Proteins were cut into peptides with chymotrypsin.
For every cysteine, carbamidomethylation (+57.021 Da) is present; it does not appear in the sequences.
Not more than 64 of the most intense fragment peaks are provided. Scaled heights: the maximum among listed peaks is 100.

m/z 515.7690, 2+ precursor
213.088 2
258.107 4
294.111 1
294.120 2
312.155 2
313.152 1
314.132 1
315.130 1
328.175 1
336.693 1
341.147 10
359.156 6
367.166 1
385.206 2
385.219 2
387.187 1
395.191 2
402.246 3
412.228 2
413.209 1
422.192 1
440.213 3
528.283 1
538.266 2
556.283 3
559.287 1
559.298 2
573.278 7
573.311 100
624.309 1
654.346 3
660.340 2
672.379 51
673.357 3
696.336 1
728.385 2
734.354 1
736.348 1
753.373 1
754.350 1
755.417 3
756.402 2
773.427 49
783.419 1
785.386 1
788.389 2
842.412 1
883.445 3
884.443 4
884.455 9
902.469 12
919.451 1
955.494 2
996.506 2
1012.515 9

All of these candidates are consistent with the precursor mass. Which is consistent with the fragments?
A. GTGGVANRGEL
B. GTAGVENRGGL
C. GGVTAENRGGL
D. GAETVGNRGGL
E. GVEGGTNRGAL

Selected: D, GAETVGNRGGL.

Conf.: firm, 99%
Peak annotations: 258.107 [b3] | 328.175 [internal GNR] | 336.693 [y7(2+)] | 341.147 [b4-H2O] | 359.156 [b4] | 385.219 [y4-NH3] | 387.187 [internal ETVG] | 402.246 [y4] | 440.213 [b5-H2O] | 556.283 [y6-NH3] | 573.311 [y6] | 672.379 [y7] | 755.417 [y8-H2O] | 756.402 [y8-NH3] | 773.427 [y8] | 785.386 [b8] | 842.412 [b9] | 884.455 [y9-H2O] | 902.469 [y9] | 955.494 [y10-H2O]